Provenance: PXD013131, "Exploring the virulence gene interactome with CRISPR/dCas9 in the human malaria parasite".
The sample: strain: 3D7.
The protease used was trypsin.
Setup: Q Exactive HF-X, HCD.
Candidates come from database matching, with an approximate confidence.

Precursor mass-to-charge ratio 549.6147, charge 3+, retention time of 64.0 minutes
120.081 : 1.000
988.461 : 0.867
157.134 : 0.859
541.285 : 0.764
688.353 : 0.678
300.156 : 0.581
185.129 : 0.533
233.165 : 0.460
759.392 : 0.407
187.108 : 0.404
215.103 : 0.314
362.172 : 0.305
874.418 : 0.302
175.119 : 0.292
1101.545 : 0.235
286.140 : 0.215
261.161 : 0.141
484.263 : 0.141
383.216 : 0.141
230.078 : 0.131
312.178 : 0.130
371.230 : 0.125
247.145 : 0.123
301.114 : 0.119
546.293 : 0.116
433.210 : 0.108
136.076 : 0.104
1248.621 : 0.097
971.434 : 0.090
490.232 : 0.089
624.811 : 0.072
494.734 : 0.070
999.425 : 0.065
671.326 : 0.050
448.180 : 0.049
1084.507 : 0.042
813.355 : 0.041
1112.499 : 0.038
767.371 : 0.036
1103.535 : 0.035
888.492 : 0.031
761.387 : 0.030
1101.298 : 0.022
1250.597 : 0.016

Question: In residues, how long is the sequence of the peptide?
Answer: 15 residues.

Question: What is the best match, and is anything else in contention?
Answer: LADVFINDAFGTAHR
Match confidence: secure, 99%

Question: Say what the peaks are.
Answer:
* 120.081 = F immonium
* 157.134 = a2
* 175.119 = y1
* 185.129 = b2
* 187.108 = DV-CO internal
* 215.103 = DV internal
* 230.078 = ND internal
* 233.165 = FI-CO internal
* 247.145 = VF internal
* 261.161 = FI internal
* 286.140 = ADV internal
* 300.156 = b3
* 301.114 = NDA internal
* 312.178 = y2
* 362.172 = DVF internal
* 383.216 = y3
* 433.210 = ADVF internal
* 448.180 = NDAF internal
* 484.263 = y4
* 490.232 = FIND internal
* 494.734 = y9++
* 541.285 = y5
* 546.293 = b5
* 624.811 = y11++
* 671.326 = y6-NH3
* 688.353 = y6
* 759.392 = y7
* 767.371 = y14++
* 874.418 = y8
* 971.434 = y9-NH3
* 988.461 = y9
* 1101.545 = y10
* 1248.621 = y11

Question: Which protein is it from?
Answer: Phosphoglycerate kinase (PGK, P27362), residues 156 to 170.

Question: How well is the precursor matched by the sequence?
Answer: Calculation gives m/z 549.6144, hence an error of +0.6 ppm.

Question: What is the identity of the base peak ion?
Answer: m/z 120.081 is identified as F immonium, representing the immonium ion of phenylalanine.